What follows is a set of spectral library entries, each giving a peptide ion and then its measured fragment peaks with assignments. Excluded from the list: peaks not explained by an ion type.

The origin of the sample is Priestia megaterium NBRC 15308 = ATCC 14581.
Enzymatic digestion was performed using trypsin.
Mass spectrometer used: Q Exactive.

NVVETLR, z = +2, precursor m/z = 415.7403
peak 72.08 58 = immonium V
peak 74.06 7 = immonium T
peak 84.04 5 = immonium E-H2O
peak 86.10 27 = immonium L/I
peak 87.06 5 = a1
peak 102.06 2 = immonium E
peak 112.09 1 = immonium R-NH3
peak 158.09 2 = y1-NH3
peak 175.12 9 = y1
peak 186.12 100 = a2
peak 197.13 7 = internal-TL-H2O
peak 214.12 14 = b2
peak 215.14 4 = internal-TL
peak 251.14 2 = y4-NH3++
peak 288.20 2 = y2
peak 313.19 2 = b3
peak 389.25 3 = y3
peak 518.29 3 = y4
peak 617.36 2 = y5
Conf.: 0.95

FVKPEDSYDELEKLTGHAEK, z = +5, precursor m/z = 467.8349
peak 219.15 100 = a2
peak 247.14 16 = b2
peak 258.14 38 = y2-H2O
peak 342.13 34 = internal-PED
peak 347.20 20 = y3
peak 367.17 14 = internal-TGHA
peak 429.16 20 = internal-PEDS
peak 442.25 18 = y8++
peak 470.22 13 = internal-KPED
peak 484.25 15 = y4
peak 497.77 15 = y9-H2O++
peak 541.27 45 = y5
peak 563.31 14 = y10++
peak 618.83 12 = y11-H2O++
peak 627.84 13 = y11++
peak 642.32 74 = y6
peak 685.35 29 = y12++
peak 707.25 36 = internal-PEDSYD
peak 737.39 22 = y7-H2O
peak 755.40 77 = y7
peak 883.49 30 = y8
peak 1012.54 12 = y9
Conf.: 0.99

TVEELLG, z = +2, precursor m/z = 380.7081
peak 72.08 2 = immonium V
peak 76.04 14 = y1
peak 86.10 100 = immonium L/I
peak 102.06 1 = immonium E
peak 173.13 10 = a2
peak 189.12 4 = y2
peak 201.12 5 = b2
peak 241.08 2 = internal-EE-H2O
peak 259.09 3 = internal-EE
peak 330.17 1 = b3
Conf.: 0.98

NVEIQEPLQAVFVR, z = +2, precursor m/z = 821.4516
peak 120.08 4 = immonium F
peak 158.09 2 = y1-NH3
peak 175.12 15 = y1
peak 186.12 55 = a2
peak 197.09 22 = b2-NH3
peak 201.12 3 = internal-VE-CO
peak 211.11 3 = internal-VE-H2O
peak 214.12 61 = b2
peak 215.14 5 = internal-EI-CO
peak 225.12 8 = internal-EI-H2O
peak 229.12 4 = internal-VE
peak 240.10 5 = internal-QE-H2O
peak 242.15 7 = internal-IQ
peak 243.13 3 = internal-EI
peak 247.14 2 = internal-VF
peak 258.11 9 = internal-QE
peak 274.19 5 = y2
peak 299.17 2 = internal-QAV
peak 325.15 8 = b3-H2O
peak 326.13 8 = b3-NH3
peak 339.20 9 = internal-PLQ
peak 343.16 50 = b3
peak 353.18 7 = internal-EIQ-H2O
peak 371.19 4 = internal-EIQ
peak 404.23 2 = y3-NH3
peak 410.24 7 = internal-PLQA
peak 421.25 11 = y3
peak 509.31 4 = internal-PLQAV
peak 520.33 6 = y4
peak 591.36 10 = y5
peak 656.38 2 = internal-PLQAVF
peak 702.40 2 = y6-NH3
peak 719.42 6 = y6
peak 929.56 100 = y8
peak 1040.58 7 = y9-H2O
peak 1058.60 25 = y9
peak 1168.65 4 = y10-H2O
peak 1169.63 12 = y10-NH3
peak 1186.66 16 = y10
peak 1299.75 13 = y11
peak 1428.78 5 = y12
Conf.: 0.99

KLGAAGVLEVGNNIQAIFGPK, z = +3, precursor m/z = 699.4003
peak 147.11 24 = y1
peak 155.08 11 = internal-GP
peak 200.10 14 = internal-QA
peak 200.14 14 = internal-NI-CO
peak 215.14 21 = internal-LE-CO
peak 226.15 26 = y2-H2O
peak 228.13 9 = internal-NI
peak 242.15 12 = internal-IQ
peak 243.13 26 = internal-LE
peak 244.17 37 = y2
peak 301.19 79 = y3
peak 313.19 14 = internal-IQA
peak 356.19 14 = internal-NIQ
peak 441.28 23 = b5
peak 448.26 100 = y4
peak 561.34 24 = y5
peak 569.38 11 = a7
peak 597.37 51 = b7
peak 632.38 60 = y6
peak 659.88 11 = b14-H2O++
peak 710.45 29 = b8
peak 743.41 73 = y7-NH3
peak 760.43 96 = y7
peak 839.50 57 = b9
peak 873.52 32 = y8
peak 987.56 11 = y9
peak 1141.61 16 = y11-NH3
peak 1158.63 8 = y11
peak 1318.75 29 = b14-H2O
Conf.: 0.99

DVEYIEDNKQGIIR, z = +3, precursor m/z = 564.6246
peak 136.08 45 = immonium Y
peak 158.09 16 = y1-NH3
peak 175.12 42 = y1
peak 187.11 100 = a2
peak 215.10 14 = b2
peak 271.17 6 = y2-NH3
peak 288.20 4 = y2
peak 450.24 5 = y11+++
peak 458.31 15 = y4
peak 569.34 5 = y5-NH3
peak 586.36 16 = y5
peak 694.32 15 = b12-NH3++
peak 828.50 9 = y7
peak 1072.58 7 = y9
Conf.: 0.99